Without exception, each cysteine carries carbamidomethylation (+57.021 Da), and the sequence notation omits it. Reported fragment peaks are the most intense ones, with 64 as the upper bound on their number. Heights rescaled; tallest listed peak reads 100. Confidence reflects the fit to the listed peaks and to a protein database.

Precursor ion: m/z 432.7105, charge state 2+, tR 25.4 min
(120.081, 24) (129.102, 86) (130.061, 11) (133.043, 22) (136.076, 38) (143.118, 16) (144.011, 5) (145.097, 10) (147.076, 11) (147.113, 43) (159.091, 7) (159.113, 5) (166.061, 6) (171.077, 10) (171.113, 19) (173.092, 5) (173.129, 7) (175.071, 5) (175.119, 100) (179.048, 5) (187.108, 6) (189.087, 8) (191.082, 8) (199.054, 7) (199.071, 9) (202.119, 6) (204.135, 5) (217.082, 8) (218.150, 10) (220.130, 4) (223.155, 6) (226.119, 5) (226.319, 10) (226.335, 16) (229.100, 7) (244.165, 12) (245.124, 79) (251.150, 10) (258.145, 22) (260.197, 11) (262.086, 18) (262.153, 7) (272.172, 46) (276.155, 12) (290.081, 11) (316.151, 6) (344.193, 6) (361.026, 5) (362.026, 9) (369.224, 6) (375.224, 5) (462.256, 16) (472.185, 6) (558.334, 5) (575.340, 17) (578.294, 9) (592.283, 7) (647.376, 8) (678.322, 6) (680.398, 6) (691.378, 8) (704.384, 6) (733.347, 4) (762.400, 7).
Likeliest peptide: CELSVEK
Estimated probability: 99%
PTMs: only the fixed ones | Elemental formula: C35H61N9O14S | Precursor mass error: +0.7 ppm | Matched intensity: 29% | Protein's organism: Rattus norvegicus | Precursor neutral mass: 863.406 Da | Stretches of unproven order: none
Peaks accounted for: 129.102: y1-H2O | 133.043: a1 | 147.113: y1 | 258.145: y2-H2O | 262.086: a2 | 276.155: y2 | 290.081: b2 | 375.224: y3 | 462.256: y4 | 472.185: b4-H2O | 575.340: y5 | 704.384: y6

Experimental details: The sample was taken from Rattus norvegicus. Sample conditions: strain: Brown Norway; material: visual cortex. Proteolysis was carried out with trypsin. MS/MS acquired on Orbitrap Exploris 480.